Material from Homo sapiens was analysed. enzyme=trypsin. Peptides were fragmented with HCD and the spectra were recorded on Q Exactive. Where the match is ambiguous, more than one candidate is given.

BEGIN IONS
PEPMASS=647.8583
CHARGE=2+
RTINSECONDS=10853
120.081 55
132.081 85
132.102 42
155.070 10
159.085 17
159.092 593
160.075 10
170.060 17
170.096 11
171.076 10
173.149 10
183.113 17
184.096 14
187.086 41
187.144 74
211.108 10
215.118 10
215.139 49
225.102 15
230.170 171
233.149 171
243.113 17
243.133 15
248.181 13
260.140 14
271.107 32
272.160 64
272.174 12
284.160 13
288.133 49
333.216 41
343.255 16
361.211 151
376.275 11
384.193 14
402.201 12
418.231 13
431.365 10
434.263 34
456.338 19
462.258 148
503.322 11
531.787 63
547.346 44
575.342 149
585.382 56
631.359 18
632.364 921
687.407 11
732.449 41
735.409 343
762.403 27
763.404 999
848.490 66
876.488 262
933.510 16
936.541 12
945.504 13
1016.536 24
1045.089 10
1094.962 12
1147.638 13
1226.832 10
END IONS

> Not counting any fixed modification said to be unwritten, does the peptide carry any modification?
Yes. To be listed: a TMT 6/10/11-plex tag on the N-terminus.

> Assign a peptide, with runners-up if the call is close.
1. [TMT6plex]-MTLGMIWTI [99%]

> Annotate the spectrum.
132.102 → y1
159.092 → imm W
215.139 → y2-18
230.170 → cleaved tag
233.149 → y2
260.140 → WT-28 internal
272.160 → TLG internal
288.133 → WT internal
333.216 → a1
361.211 → b1
434.263 → a2
462.258 → b2
547.346 → a3
575.342 → b3
632.364 → b4
735.409 → a5
763.404 → b5
848.490 → a6
876.488 → b6